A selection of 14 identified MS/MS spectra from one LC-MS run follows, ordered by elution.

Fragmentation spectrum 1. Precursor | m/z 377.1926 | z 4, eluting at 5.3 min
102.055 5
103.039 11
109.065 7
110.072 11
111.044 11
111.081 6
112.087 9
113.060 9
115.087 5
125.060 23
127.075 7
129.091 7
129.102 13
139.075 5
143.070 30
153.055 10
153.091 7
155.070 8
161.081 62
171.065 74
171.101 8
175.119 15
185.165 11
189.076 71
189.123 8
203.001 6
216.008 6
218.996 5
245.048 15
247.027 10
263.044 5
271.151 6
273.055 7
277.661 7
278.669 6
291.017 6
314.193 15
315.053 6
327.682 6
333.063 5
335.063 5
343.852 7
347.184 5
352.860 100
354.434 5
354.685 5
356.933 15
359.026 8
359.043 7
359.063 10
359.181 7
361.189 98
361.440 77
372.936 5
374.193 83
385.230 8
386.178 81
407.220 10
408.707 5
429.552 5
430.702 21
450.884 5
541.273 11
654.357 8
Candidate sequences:
1. GGRDSRSGSPM[Oxidation]ARR [good]
Formula: C56H100N26O21S; Calculated mass: 1504.7277 Da; Cleavages seen: 4 of 13; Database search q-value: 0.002
Peaks accounted for: 361.19 is prec-CH4SO 4+, 374.19 is y10 3+, 386.18 is b4, 361.44 is prec-CH4SO 4+ isotope, 430.70 is b9 2+, 314.19 is y2-NH3, 175.12 is y1, 112.09 is imm(R-NH3), 385.23 is y3-NH3, 127.08 is b3-H2O 2+, 271.15 is b3, 372.94 is prec-NH3 4+

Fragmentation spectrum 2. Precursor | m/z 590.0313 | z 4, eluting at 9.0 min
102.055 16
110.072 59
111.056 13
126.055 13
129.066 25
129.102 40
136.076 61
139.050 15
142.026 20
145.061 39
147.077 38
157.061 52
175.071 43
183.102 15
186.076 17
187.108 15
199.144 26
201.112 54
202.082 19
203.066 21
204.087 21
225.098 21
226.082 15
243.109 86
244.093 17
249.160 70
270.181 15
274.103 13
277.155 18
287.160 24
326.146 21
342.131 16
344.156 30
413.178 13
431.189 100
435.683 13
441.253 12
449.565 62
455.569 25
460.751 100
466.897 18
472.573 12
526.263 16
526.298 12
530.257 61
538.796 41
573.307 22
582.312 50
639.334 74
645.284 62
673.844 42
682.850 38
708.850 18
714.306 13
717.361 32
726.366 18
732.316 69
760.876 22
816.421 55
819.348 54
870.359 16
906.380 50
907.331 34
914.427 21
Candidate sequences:
1. YIKRAQTTNSNSSSSSDVSTHS [firm]
Formula: C94H153N31O40; Calculated mass: 2356.0891 Da; Cleavages seen: 13 of 21; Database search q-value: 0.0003
Peaks accounted for: 431.19 is y4, 243.11 is y2, 639.33 is b11 2+, 249.16 is a2, 732.32 is y7, 645.28 is y6, 530.26 is y5, 136.08 is imm(Y), 110.07 is imm(H), 819.35 is y8, 157.06 is int. SS-H2O, 906.38 is y9, 582.31 is b10 2+, 175.07 is int. SS, 673.84 is b12-H2O 2+, 538.80 is b9 2+, 682.85 is b12 2+, 147.08 is int. SS-CO, 717.36 is b13-H2O 2+, 344.16 is y3, 455.57 is b12 3+, 760.88 is b14-H2O 2+, 573.31 is b10-H2O 2+, 914.43 is b17 2+, 203.07 is int. SD, 225.10 is y2-H2O, 326.15 is y3-H2O, 202.08 is int. NS, 277.16 is b2, 726.37 is b13 2+, 187.11 is int. VS, 714.31 is y7-H2O, 413.18 is y4-H2O

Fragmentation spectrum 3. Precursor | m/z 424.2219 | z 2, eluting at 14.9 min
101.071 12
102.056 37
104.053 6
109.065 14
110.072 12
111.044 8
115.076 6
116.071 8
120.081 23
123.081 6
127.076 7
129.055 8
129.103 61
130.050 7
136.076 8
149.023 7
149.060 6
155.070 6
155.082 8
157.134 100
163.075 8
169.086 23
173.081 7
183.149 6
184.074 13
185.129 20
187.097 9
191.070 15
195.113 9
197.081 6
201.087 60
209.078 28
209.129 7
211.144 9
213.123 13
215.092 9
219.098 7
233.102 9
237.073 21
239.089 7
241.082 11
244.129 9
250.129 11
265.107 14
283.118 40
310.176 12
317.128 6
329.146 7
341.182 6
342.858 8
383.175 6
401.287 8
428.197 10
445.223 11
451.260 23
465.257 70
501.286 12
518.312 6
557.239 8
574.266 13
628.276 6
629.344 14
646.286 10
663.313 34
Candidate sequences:
1. AIKGMQEA [good]
Formula: C35H62N10O12S; Calculated mass: 846.4269 Da; Cleavages seen: 3 of 7; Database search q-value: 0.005
Peaks accounted for: 157.13 is a2, 201.09 is y2-H2O, 102.06 is imm(E), 663.31 is y6, 185.13 is b2, 629.34 is b6, 501.29 is b5, 101.07 is imm(Q), 445.22 is int. KGMQ, 646.29 is y6-NH3, 329.15 is y3-H2O, 219.10 is y2, 317.13 is int. GMQ, 104.05 is imm(M)

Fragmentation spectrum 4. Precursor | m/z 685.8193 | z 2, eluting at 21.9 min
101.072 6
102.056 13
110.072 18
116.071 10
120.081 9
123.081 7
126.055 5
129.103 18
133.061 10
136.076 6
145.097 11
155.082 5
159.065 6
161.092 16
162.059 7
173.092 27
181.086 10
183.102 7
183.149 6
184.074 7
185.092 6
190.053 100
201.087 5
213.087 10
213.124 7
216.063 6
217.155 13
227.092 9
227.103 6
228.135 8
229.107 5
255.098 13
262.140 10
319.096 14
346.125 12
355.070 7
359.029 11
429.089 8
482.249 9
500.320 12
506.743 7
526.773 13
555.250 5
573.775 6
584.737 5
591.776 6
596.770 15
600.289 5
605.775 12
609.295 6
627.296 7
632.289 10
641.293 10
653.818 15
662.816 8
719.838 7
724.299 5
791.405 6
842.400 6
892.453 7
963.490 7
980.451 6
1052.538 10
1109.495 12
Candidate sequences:
1. [Acetyl]-M[Oxidation]EPLHKDAETAA [firm]
Formula: C57H91N15O22S; Calculated mass: 1369.6184 Da; Cleavages seen: 7 of 11; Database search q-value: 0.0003
Peaks accounted for: 190.05 is b1, 110.07 is imm(H), 161.09 is y2, 596.77 is b10-H2O 2+, 653.82 is prec-CH4SO 2+, 319.10 is b2, 102.06 is imm(E), 255.10 is b2-CH4SO, 526.77 is y10 2+, 605.78 is b10 2+, 1109.50 is b9, 641.29 is b11 2+, 262.14 is y3, 632.29 is b11-H2O 2+, 1052.54 is y10, 162.06 is a1, 842.40 is y8, 980.45 is b8, 555.25 is b9 2+

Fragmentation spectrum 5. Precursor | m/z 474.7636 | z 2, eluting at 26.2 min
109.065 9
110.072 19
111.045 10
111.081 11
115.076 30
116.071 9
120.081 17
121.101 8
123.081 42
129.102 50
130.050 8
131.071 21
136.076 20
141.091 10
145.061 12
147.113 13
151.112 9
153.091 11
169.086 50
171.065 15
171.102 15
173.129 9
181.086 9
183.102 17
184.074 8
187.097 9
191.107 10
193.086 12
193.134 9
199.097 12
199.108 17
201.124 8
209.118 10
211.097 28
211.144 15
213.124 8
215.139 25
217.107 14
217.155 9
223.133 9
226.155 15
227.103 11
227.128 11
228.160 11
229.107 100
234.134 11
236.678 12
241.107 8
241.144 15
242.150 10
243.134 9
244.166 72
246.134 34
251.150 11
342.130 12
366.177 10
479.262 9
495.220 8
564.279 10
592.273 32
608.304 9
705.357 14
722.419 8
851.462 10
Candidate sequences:
1. PEDIHIPK [firm]
Formula: C43H69N11O13; Calculated mass: 947.5076 Da; Cleavages seen: 6 of 7; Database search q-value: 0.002
Peaks accounted for: 244.17 is y2, 129.10 is y1-H2O, 592.27 is b5, 110.07 is imm(H), 199.11 is a2, 226.16 is y2-H2O, 705.36 is b6, 147.11 is y1, 342.13 is b3, 227.10 is b2, 564.28 is a5, 851.46 is y7, 722.42 is y6

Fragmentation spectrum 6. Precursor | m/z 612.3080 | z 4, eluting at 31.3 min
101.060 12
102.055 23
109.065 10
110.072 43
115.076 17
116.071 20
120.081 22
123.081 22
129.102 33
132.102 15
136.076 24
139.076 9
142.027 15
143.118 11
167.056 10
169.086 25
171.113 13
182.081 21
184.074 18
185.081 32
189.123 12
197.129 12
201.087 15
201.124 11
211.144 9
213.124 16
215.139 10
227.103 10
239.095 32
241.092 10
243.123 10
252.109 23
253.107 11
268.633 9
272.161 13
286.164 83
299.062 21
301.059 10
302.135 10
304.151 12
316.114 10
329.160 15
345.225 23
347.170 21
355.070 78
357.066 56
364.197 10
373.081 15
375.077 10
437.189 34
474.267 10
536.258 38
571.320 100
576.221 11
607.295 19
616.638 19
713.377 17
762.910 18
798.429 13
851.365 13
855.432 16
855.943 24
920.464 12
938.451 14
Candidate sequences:
1. HNGQVAEDAVSRPKDDGVPEVRA [firm]
Formula: C101H164N34O37; Calculated mass: 2445.1997 Da; Cleavages seen: 11 of 22; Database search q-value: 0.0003
Peaks accounted for: 571.32 is y5, 286.16 is y5 2+, 110.07 is imm(H), 536.26 is b5, 437.19 is b4, 855.94 is y16 2+, 345.23 is y3, 252.11 is b2, 102.06 is imm(E), 607.30 is b6, 762.91 is y14 2+, 713.38 is y13 2+, 938.45 is b18 2+, 851.37 is b8, 798.43 is y15 2+, 920.46 is y17 2+, 304.15 is b6 2+, 316.11 is int. AED, 474.27 is y4, 268.63 is b5 2+

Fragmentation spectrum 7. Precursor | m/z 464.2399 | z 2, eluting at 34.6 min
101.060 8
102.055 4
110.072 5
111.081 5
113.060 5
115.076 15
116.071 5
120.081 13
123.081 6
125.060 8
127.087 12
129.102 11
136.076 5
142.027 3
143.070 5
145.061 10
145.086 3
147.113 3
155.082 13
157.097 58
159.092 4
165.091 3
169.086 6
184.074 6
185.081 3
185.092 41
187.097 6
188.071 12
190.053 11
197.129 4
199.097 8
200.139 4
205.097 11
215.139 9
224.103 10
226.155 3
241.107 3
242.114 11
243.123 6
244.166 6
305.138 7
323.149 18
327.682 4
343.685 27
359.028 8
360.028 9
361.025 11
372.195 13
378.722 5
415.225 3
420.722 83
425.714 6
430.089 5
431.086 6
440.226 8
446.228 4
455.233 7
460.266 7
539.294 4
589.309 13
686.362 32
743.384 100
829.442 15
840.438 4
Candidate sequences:
1. SPGPERVW [firm]
Formula: C42H62N12O12; Calculated mass: 926.4610 Da; Cleavages seen: 6 of 7; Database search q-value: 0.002
Peaks accounted for: 743.38 is y6, 420.72 is y7 2+, 157.10 is a2, 185.09 is b2, 686.36 is y5, 343.69 is y5 2+, 155.08 is int. PG, 589.31 is y4, 372.20 is y6 2+, 127.09 is int. PG-CO, 242.11 is b3, 205.10 is y1, 224.10 is b3-H2O, 440.23 is int. GPER, 455.23 is prec-H2O 2+, 460.27 is y3, 159.09 is imm(W), 840.44 is y7, 102.06 is imm(E)

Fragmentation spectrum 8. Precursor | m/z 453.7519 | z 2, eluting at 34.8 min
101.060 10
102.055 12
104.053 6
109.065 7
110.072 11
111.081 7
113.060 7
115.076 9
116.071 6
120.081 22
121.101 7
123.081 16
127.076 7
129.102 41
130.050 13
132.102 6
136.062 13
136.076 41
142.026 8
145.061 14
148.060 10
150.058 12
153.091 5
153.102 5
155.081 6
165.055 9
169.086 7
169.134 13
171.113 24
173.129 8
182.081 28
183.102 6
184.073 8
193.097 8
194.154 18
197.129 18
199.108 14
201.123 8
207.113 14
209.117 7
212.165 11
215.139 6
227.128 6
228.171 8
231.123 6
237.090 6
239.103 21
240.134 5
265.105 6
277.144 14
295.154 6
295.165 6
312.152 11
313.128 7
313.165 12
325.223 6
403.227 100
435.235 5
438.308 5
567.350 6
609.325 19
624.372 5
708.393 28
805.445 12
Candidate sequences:
1. TPVKIEGY [firm]
Formula: C42H67N9O13; Calculated mass: 905.4858 Da; Cleavages seen: 5 of 7; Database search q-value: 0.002
Peaks accounted for: 403.23 is y7 2+, 136.08 is imm(Y), 182.08 is y1, 708.39 is y6, 171.11 is a2, 239.10 is y2, 609.33 is y5, 199.11 is b2, 102.06 is imm(E), 805.45 is y7, 567.35 is int. PVKIE, 325.22 is int. PVK, 438.31 is int. PVKI, 624.37 is int. PVKIEG

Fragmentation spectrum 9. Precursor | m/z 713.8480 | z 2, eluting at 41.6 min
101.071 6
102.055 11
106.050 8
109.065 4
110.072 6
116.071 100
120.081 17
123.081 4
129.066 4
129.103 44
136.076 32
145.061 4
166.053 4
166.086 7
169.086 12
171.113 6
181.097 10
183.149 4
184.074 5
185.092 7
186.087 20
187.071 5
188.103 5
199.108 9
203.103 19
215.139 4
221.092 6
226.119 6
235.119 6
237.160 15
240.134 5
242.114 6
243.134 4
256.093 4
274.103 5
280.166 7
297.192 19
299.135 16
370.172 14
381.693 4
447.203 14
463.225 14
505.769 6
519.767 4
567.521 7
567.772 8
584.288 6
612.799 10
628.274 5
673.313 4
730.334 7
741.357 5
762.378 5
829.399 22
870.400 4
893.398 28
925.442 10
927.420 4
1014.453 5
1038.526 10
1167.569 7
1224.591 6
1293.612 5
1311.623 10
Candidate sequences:
1. PTVPHTEYIEGSP [firm]
Formula: C64H95N15O22; Calculated mass: 1425.6776 Da; Cleavages seen: 7 of 12; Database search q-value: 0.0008
Peaks accounted for: 116.07 is y1, 136.08 is imm(Y), 203.10 is y2, 463.23 is b8 2+, 102.06 is imm(E), 1311.62 is b12, 181.10 is b2-H2O, 925.44 is b8, 612.80 is b11 2+, 1038.53 is b9, 199.11 is b2, 280.17 is b3-H2O, 185.09 is y2-H2O, 1167.57 is b10, 242.11 is y3-H2O, 584.29 is b10 2+, 1224.59 is b11, 110.07 is imm(H), 235.12 is int. PH, 171.11 is a2, 762.38 is b7, 741.36 is int. PHTEYI, 274.10 is int. EGS, 1293.61 is b12-H2O, 1014.45 is y9-H2O, 187.07 is int. EG, 628.27 is int. PHTEY, 381.69 is b7 2+, 215.14 is int. IE-CO, 145.06 is int. GS, 519.77 is b9 2+, 243.13 is int. IE, 256.09 is int. EGS-H2O

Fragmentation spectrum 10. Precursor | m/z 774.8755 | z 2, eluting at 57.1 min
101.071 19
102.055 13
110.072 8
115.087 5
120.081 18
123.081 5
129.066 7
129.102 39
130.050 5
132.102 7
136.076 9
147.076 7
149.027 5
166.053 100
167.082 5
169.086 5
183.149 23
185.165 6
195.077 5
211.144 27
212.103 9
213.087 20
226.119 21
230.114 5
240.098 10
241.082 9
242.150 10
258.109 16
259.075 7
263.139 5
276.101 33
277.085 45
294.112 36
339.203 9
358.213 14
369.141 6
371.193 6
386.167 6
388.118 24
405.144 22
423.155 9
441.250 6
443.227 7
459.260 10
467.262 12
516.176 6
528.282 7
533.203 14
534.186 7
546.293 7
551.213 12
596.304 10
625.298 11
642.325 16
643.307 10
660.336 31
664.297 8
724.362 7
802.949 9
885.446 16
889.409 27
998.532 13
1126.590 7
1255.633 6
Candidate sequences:
1. PLFTSNPQLQEQM[Oxidation] [firm]
Formula: C67H105N17O23S; Calculated mass: 1547.7290 Da; Cleavages seen: 10 of 12; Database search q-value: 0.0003
Peaks accounted for: 166.05 is y1, 277.09 is y2-NH3, 294.11 is y2, 276.10 is y2-H2O, 660.34 is b6, 211.14 is b2, 889.41 is y7, 183.15 is a2, 405.14 is y3-H2O, 226.12 is int. PQ, 101.07 is imm(Q), 120.08 is imm(F), 258.11 is int. QE, 885.45 is b8, 642.33 is b6-H2O, 358.21 is b3, 533.20 is y4-H2O, 102.06 is imm(E), 998.53 is b9, 551.21 is y4, 467.26 is int. PQLQ, 459.26 is b4, 596.30 is int. PQLQE, 240.10 is int. QE-H2O, 242.15 is int. QL, 643.31 is b6-NH3, 339.20 is int. PQL, 212.10 is int. NP, 423.16 is y3, 664.30 is y5, 534.19 is y4-NH3, 528.28 is b5-H2O, 546.29 is b5, 724.36 is int. PQLQEQ, 1126.59 is b10, 441.25 is b4-H2O, 386.17 is int. QEQ, 1255.63 is b11, 371.19 is int. LQE, 230.11 is y2-CH4SO

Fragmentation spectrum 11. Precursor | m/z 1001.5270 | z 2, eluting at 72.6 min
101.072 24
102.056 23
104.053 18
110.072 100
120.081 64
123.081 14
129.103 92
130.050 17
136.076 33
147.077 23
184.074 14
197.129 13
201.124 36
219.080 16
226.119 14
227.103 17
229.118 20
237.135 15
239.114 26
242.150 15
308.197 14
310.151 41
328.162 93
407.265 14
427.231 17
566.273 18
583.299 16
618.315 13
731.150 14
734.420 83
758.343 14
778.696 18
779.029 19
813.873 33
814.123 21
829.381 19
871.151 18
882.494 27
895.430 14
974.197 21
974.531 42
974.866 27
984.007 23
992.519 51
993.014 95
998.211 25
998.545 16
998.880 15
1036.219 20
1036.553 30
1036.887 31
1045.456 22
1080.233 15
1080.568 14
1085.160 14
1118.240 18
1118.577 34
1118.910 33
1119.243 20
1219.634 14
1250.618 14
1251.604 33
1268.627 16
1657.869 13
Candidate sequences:
1. QLGFHSIELNEPPLVHTA [good]
Formula: C91H140N24O27; Calculated mass: 2001.0320 Da; Cleavages seen: 6 of 17; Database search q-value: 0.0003
Peaks accounted for: 110.07 is imm(H), 993.01 is prec-NH3 2+, 328.16 is y3, 734.42 is y7, 120.08 is imm(F), 992.52 is prec-H2O 2+, 310.15 is y3-H2O, 201.12 is int. SI, 1251.60 is b11-NH3, 239.11 is int. HT, 101.07 is a1, 102.06 is imm(E), 566.27 is b5-NH3, 427.23 is y4, 227.10 is int. EP, 1268.63 is b11, 583.30 is b5, 237.14 is int. VH, 242.15 is b2, 1250.62 is b11-H2O, 1219.63 is y11, 895.43 is b8-NH3, 308.20 is int. PPL, 407.27 is int. PPLV, 1657.87 is b15-NH3

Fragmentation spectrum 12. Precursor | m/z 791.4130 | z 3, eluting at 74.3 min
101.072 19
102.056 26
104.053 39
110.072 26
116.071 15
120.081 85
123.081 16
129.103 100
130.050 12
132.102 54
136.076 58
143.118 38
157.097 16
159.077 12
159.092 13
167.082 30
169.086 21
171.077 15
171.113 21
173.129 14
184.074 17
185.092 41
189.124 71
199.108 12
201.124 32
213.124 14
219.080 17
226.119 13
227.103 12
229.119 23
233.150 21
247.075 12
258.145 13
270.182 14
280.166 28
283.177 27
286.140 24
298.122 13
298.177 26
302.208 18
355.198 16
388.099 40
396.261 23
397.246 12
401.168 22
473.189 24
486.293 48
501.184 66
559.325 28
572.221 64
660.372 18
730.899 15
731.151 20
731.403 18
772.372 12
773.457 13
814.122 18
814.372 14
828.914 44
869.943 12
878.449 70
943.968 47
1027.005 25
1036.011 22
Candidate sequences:
1. GTNLEDRKQSTEPSIVMPSIGL [good]
Formula: C100H170N28O36S; Calculated mass: 2371.2053 Da; Cleavages seen: 8 of 21; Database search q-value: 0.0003
Peaks accounted for: 189.12 is y2, 878.45 is b16 2+, 132.10 is y1, 486.29 is y5, 943.97 is b17 2+, 828.91 is b15 2+, 104.05 is imm(M), 280.17 is int. PSI-H2O, 298.18 is int. PSI, 102.06 is imm(E), 1027.01 is b19-H2O 2+, 1036.01 is b19 2+, 171.11 is y2-H2O, 101.07 is imm(Q), 302.21 is y3, 355.20 is int. PSIG, 258.15 is int. SIG, 397.25 is int. PSIV, 159.08 is b2, 869.94 is b16-NH3 2+, 772.37 is b14 2+

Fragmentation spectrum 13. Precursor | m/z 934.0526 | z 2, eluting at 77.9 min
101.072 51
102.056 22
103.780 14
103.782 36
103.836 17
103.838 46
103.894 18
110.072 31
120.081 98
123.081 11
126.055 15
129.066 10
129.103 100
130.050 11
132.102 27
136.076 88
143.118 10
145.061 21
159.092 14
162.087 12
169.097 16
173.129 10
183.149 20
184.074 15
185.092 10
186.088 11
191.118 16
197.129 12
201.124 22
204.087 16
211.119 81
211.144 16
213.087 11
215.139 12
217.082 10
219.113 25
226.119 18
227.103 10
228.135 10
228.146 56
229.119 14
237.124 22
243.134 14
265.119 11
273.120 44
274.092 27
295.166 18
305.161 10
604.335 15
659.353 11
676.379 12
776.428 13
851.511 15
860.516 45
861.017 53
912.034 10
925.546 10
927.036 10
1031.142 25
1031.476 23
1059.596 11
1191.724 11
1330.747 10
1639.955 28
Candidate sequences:
1. ARPLVATVGLNVPASVRF [good]
Formula: C85H143N25O22; Calculated mass: 1866.0840 Da; Cleavages seen: 5 of 17; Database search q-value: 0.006
Peaks accounted for: 120.08 is imm(F), 211.12 is b2-NH3, 228.15 is b2, 1639.96 is y16, 851.51 is b17 2+, 676.38 is y6, 1191.72 is b12, 659.35 is y6-NH3, 1059.60 is y10, 925.55 is prec-NH3 2+, 1330.75 is y13, 305.16 is y2-NH3

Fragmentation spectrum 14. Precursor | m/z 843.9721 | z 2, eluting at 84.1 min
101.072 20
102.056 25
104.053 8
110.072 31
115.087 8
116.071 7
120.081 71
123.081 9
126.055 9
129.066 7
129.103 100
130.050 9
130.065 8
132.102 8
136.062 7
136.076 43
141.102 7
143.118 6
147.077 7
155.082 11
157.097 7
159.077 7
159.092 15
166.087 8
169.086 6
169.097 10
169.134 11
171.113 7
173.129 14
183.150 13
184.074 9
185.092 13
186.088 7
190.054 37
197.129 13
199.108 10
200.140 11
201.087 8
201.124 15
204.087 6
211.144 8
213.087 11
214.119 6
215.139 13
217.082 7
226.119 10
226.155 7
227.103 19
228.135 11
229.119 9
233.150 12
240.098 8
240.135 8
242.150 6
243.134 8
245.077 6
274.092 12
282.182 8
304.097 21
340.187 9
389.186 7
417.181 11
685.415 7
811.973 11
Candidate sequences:
1. [Acetyl]-M[Oxidation]NLEKLSKPELLTL [good]
Formula: C75H131N17O24S; Calculated mass: 1685.9274 Da; Cleavages seen: 6 of 13; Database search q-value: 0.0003
Peaks accounted for: 190.05 is b1, 102.06 is imm(E), 304.10 is b2, 215.14 is y2-H2O, 233.15 is y2, 417.18 is b3, 811.97 is prec-CH4SO 2+, 240.10 is b2-CH4SO, 104.05 is imm(M), 132.10 is y1, 685.42 is y6, 389.19 is a3

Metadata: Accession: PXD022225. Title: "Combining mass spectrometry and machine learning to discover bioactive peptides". The sample was prepared from Mus musculus. Peptidome map of seven metabolically active mouse tissues (liver, muscle, ileum, brain, pancreas, epididymal and subcutaneous fat) from four diabetes-research mouse groups: leptin receptor-deficient db/db versus db/+ on C57BL/KS, and C57BL/6J on low-fat versus high-fat diet, with 12 animals per group. The data were used to train a machine learning model that ranks candidate bioactive peptides, some of which were then tested for function. The sample: material: brain; strain: C57BL/KS; genotype: Lepr db/+; health: lean control; time: age 15 weeks. Digestion: none; peptides measured without protease treatment. Fragmentation was carried out by HCD.